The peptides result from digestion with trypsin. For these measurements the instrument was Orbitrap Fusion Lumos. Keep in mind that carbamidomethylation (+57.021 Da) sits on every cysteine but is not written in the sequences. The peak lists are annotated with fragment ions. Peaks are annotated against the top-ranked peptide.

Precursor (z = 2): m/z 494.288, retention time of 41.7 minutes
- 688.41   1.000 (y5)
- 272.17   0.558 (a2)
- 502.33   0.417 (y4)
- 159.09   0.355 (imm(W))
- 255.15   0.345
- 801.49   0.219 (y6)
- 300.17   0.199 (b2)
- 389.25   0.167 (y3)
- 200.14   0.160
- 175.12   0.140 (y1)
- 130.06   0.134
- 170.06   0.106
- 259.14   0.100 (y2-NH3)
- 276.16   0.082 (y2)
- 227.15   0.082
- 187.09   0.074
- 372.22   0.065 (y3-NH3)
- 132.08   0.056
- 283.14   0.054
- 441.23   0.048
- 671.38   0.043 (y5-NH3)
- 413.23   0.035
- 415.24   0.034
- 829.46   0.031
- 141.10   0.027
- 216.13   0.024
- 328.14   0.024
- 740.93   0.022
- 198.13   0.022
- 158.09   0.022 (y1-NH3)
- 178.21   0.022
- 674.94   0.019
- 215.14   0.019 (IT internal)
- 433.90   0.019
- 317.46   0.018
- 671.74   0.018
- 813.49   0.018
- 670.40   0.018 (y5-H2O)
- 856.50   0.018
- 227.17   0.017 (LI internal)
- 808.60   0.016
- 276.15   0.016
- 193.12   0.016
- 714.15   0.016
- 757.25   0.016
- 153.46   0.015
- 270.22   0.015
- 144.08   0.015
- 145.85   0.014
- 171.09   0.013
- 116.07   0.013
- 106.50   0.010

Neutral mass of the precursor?
Evaluating 2 × (m/z − 1.00728) gives 986.561 Da.

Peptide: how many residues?
It has 7 residues.

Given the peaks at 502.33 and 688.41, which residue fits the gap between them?
Delta = 186.08; match: tryptophan (W) (residue mass 186.08).

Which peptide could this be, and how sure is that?
WLWLITR
Conf.: very strong

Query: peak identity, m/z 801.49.
The signal at m/z 801.49 corresponds to y6, namely the last 6 residues (LWLITR), charge 1+.

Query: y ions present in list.
y1, y2, y3, y4, y5 and y6.